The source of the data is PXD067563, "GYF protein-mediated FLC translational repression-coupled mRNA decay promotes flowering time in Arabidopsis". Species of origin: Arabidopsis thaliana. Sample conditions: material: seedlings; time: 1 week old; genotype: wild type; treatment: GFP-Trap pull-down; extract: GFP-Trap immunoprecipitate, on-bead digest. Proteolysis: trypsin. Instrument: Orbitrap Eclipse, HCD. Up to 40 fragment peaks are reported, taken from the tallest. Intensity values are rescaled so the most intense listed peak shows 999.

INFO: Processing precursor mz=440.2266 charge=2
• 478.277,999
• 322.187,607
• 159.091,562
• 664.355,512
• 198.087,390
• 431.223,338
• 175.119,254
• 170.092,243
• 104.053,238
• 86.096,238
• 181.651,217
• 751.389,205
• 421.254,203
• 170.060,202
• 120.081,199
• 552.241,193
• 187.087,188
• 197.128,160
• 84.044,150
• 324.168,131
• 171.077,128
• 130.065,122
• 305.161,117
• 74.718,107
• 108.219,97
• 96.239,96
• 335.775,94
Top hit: QSWGVFR
P(correct): 0.99
Other candidates: none close
Modifications: none; Elemental formula: C41H58N12O10; Precursor error: -1.4 ppm; Intensity explained: 67%; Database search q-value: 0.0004; Measured neutral mass: 878.439 Da
Fragment annotation:
- y1 +R, 175.119
- y2 +F, 322.187
- y3 +V, 421.254
- y4 +G, 478.277
- y5 +W, 664.355
- y6 +S, 751.389
- y2-NH3, 305.161
- y5-NH3^2, 324.168
- b2-H2O, 198.087
- p-H2O^2, 431.223
- Q-NH3 immonium, 84.044
- F immonium, 120.081
- W immonium, 159.091